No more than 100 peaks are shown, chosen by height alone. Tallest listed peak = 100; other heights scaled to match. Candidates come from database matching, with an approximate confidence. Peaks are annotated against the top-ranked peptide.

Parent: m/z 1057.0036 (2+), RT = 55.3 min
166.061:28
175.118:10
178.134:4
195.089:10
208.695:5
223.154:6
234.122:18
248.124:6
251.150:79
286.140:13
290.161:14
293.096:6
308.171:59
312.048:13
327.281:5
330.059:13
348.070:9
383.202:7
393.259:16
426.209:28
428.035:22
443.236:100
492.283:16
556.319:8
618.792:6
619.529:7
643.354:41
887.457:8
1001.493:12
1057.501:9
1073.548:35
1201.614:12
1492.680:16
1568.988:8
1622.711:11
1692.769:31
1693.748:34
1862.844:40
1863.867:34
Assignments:
175.118,y1
195.089,HG internal
223.154,a2
251.150,b2
290.161,b3-H2O
308.171,b3
426.209,y4-NH3
443.236,y4
556.319,y5
643.354,y6
1073.548,y10
1201.614,y11
1492.680,y13
1692.769,y15
1862.844,y17
Best match: IHGLAEC(cam)MQGEMISLPGNR, 99%
PTMs: carbamidomethylation on C7; Molecular formula: C87H145N27O28S3; Monoisotopic mass: 2111.9915 Da; Error: +0.6 ppm; Intensity explained: 61%; Bonds covered: 10 of 18; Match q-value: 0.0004; Residues whose order the peaks leave open: I1-H2, A5-E6, C7-M8, G10-I13, P16-N18

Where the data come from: Proteins were subjected to digestion with trypsin.